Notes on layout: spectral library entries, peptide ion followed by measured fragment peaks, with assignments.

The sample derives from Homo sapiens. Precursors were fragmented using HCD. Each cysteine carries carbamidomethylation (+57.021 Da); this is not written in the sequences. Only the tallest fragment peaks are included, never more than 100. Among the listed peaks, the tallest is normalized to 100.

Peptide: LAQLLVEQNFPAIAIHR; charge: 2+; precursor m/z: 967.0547
'157.134' '3' a2
'175.119' '22' y1
'183.149' '4'
'185.092' '4'
'185.129' '9' b2
'186.123' '4'
'200.103' '8' int. AQ
'211.144' '8'
'227.176' '11' int. LL
'242.149' '8' int. QL
'310.212' '11'
'312.177' '21' y2
'313.187' '86' b3
'326.246' '3' int. LLV
'338.208' '3'
'340.258' '8'
'341.180' '3'
'355.234' '4' int. QLL
'367.135' '5'
'381.249' '10'
'397.282' '3'
'398.277' '13' a4
'411.298' '3'
'425.258' '16' y3
'426.270' '55' b4
'437.278' '3'
'440.279' '9'
'451.291' '4'
'480.221' '3'
'494.333' '9'
'496.298' '35' y4
'508.314' '4'
'510.363' '3'
'511.363' '11' a5
'522.330' '5' b5-NH3
'525.338' '16'
'537.317' '8'
'539.354' '31' b5
'583.268' '3'
'593.400' '3'
'601.280' '18'
'609.380' '10' y5
'621.398' '3' b6-NH3
'638.421' '14' b6
'680.419' '10' y6
'712.338' '8'
'723.446' '11'
'730.333' '4'
'731.343' '4'
'748.340' '4'
'768.463' '3'
'777.473' '77' y7
'801.381' '3'
'813.396' '3'
'819.386' '16'
'840.147' '8'
'840.480' '15'
'840.815' '5'
'866.485' '3' y15-NH3^2
'879.548' '26'
'888.494' '15'
'888.995' '30'
'895.523' '4' b8
'924.538' '31' y8
'931.452' '4'
'937.031' '3'
'937.548' '3'
'938.478' '3'
'939.467' '5'
'948.438' '7'
'949.451' '11'
'958.034' '17'
'958.519' '14'
'959.035' '18'
'1009.556' '4' b9
'1038.583' '46' y9
'1053.530' '32'
'1139.606' '3' b10-NH3
'1149.611' '11' y10-NH3
'1156.643' '10' b10
'1157.631' '4'
'1166.643' '48' y10
'1168.628' '5'
'1277.666' '9' y11-H2O
'1278.660' '16' y11-NH3
'1295.685' '100' y11
'1306.668' '3'
'1341.707' '4'
'1349.759' '7'
'1377.719' '9' y12-NH3
'1378.728' '12' y12-NH3+i
'1394.757' '81' y12
'1396.737' '18'
'1397.720' '3'
'1454.793' '3'
'1507.830' '35' y13
'1509.863' '9'
'1510.766' '13'
'1620.899' '9' y14
'1621.944' '9' b15
Match probability: 99%

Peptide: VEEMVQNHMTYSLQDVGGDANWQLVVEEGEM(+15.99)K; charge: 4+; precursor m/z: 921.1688
'117.058' '9'
'129.102' '18' y1-H2O
'130.065' '31'
'130.086' '15' y1-NH3
'132.081' '23'
'136.075' '17' imm. Y
'147.113' '17' y1
'159.092' '100' imm. W
'170.060' '19'
'171.149' '11'
'173.129' '12'
'181.061' '8'
'185.165' '12'
'187.071' '19'
'187.087' '8'
'187.108' '8'
'201.123' '46' a2
'213.159' '10'
'226.082' '11'
'227.066' '11'
'229.118' '55' b2
'230.077' '16' int. GGD
'230.150' '14' y2-CH4SO
'241.081' '12'
'242.150' '11'
'244.092' '29' int. GDA
'259.094' '13'
'278.153' '32'
'284.103' '7'
'294.148' '26' y2
'298.119' '26'
'301.116' '12' int. DAN
'315.144' '22'
'316.114' '7' int. EEG
'343.161' '9' int. QDV
'357.177' '13' int. LQD
'358.162' '29' b3
'389.186' '11'
'398.128' '12'
'405.177' '9' y3-H2O
'415.153' '10'
'416.214' '18' y4-CH4SO
'444.213' '16'
'464.218' '34'
'480.212' '40' y4
'489.203' '13' b4
'527.244' '7'
'544.213' '10'
'545.258' '15' y5-CH4SO
'556.206' '7'
'575.248' '11'
'584.207' '16'
'588.269' '8' b5
'591.244' '12' y5-H2O
'593.260' '37'
'597.337' '15'
'601.237' '21'
'609.255' '31' y5
'654.358' '11'
'656.288' '12'
'674.300' '27' y6-CH4SO
'675.291' '8'
'704.293' '12'
'712.263' '17'
'720.286' '12' y6-H2O
'722.301' '58'
'729.299' '8'
'733.310' '8'
'738.298' '50' y6
'740.291' '9'
'741.408' '11'
'773.366' '43' y7-CH4SO
'815.337' '9'
'821.370' '83'
'825.358' '10'
'837.366' '66' y7
'872.441' '23' y8-CH4SO
'903.401' '9' b15^2
'911.889' '9'
'924.421' '10'
'925.410' '7'
'926.361' '10'
'927.379' '7'
'936.434' '44' y8
'943.406' '9'
'985.515' '19' y9-CH4SO
'1033.526' '51'
'1049.519' '33' y9
'1098.459' '8'
'1116.467' '7'
'1144.553' '13'
'1161.564' '16'
'1162.583' '13'
'1177.574' '7' y10
'1197.559' '8'
'1199.513' '9' b10
'1201.511' '10'
'1362.576' '11' b11
'1363.623' '10'
'1431.609' '8' b12-H2O
Match probability: 99%

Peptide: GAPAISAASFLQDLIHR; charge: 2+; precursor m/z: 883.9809
'129.103' '4'
'135.924' '1'
'136.076' '3'
'141.102' '5' int. AP-CO
'147.113' '2'
'169.098' '37' int. AP
'175.119' '17' y1
'181.680' '2'
'186.124' '5'
'197.128' '2'
'217.136' '2'
'225.331' '2'
'226.119' '23' b3
'229.155' '10'
'240.098' '2'
'240.134' '4' int. APA
'254.187' '10'
'263.104' '2'
'269.160' '12' a4
'282.181' '26' int. PAI
'286.274' '2'
'288.135' '2'
'293.468' '2'
'297.156' '46' b4
'304.973' '2'
'312.178' '13' y2
'339.202' '2'
'351.205' '5'
'366.177' '3'
'369.212' '9' int. PAIS
'382.245' '15' a5
'384.188' '5'
'401.218' '10'
'410.239' '19' b5
'420.185' '4'
'425.185' '3'
'425.260' '13' y3
'437.216' '5'
'440.249' '4' int. PAISA
'463.251' '3'
'469.281' '3'
'497.273' '5' b6
'511.289' '3' int. PAISAA
'538.346' '22' y4
'540.311' '3'
'550.298' '3' b7-H2O
'561.319' '3'
'566.234' '3'
'569.321' '3'
'597.335' '13'
'599.341' '3'
'639.346' '5' b8
'653.373' '12' y5
'666.359' '3'
'679.364' '5' y12^2
'727.393' '3' y13-NH3^2
'735.913' '8' y13^2
'736.404' '4'
'769.462' '3'
'781.430' '22' y6
'810.948' '4' y15-H2O^2
'819.948' '35' y15^2
'881.465' '3'
'892.415' '3'
'894.512' '33' y7
'918.355' '3'
'986.557' '4'
'1008.588' '5'
'1009.572' '3'
'1041.588' '28' y8
'1066.569' '3'
'1095.623' '13'
'1128.613' '64' y9
'1182.626' '3' y10-NH3
'1194.688' '10'
'1199.653' '48' y10
'1270.696' '39' y11
'1324.673' '4' b14-H2O
'1340.719' '4'
'1357.717' '100' y12
'1386.773' '5'
'1470.815' '21' y13
'1541.851' '5' y14
Match probability: 99%

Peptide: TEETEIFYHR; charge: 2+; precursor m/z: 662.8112
'101.071' '3'
'102.055' '33' imm. E
'110.072' '9' imm. H
'120.081' '6' imm. F
'129.102' '12'
'130.050' '3'
'130.086' '5'
'136.076' '6' imm. Y
'140.071' '12'
'141.102' '2'
'147.113' '10'
'157.097' '8'
'158.093' '3' y1-NH3
'159.077' '2'
'168.066' '9'
'169.097' '6'
'170.045' '5'
'173.093' '3'
'175.119' '43' y1
'185.092' '17'
'189.088' '2'
'195.077' '5'
'199.072' '2'
'201.087' '6'
'201.124' '2'
'203.103' '92' a2
'205.101' '7'
'213.087' '19' b2-H2O
'215.139' '2'
'217.082' '4'
'227.103' '3'
'231.097' '100' b2
'233.096' '8'
'241.082' '3' int. EE-H2O
'252.145' '2'
'259.092' '8' int. EE
'274.187' '18'
'295.152' '3' y2-NH3
'312.179' '18' y2
'324.119' '7'
'331.196' '15'
'342.130' '16' b3-H2O
'344.181' '2' int. TEI
'360.139' '26' b3
'366.190' '20'
'401.187' '2'
'406.203' '3'
'409.219' '6'
'425.166' '3'
'432.245' '5'
'443.176' '10' b4-H2O
'454.733' '2'
'461.189' '6' b4
'467.190' '2'
'475.241' '29' y3
'483.249' '5' y7^2
'499.778' '2'
'500.285' '2'
'529.757' '3'
'537.276' '3'
'538.760' '10' y8-H2O^2
'547.769' '3' y8^2
'548.307' '22'
'553.804' '4'
'554.208' '5'
'563.286' '5'
'572.220' '8' b5-H2O
'590.232' '6' b5
'594.278' '2'
'596.233' '2'
'603.285' '6' y9-H2O^2
'605.284' '4' y4-NH3
'612.287' '3' y9^2
'622.308' '68' y4
'634.321' '6'
'645.332' '6'
'646.322' '6'
'650.362' '2'
'653.806' '2' prec-H2O^2
'654.306' '2' prec-NH3^2
'703.318' '2' b6
'714.346' '5'
'731.377' '24'
'735.393' '52' y5
'751.409' '3'
'811.385' '3'
'812.363' '8'
'846.436' '2' y6-H2O
'864.435' '40' y6
'911.431' '6'
'947.463' '3' y7-H2O
'948.464' '3' y7-NH3
'965.484' '58' y7
'967.482' '3'
'995.483' '3'
'1040.487' '5'
'1066.524' '3'
'1076.512' '12' y8-H2O
'1080.529' '5'
'1094.526' '57' y8
Match probability: 99%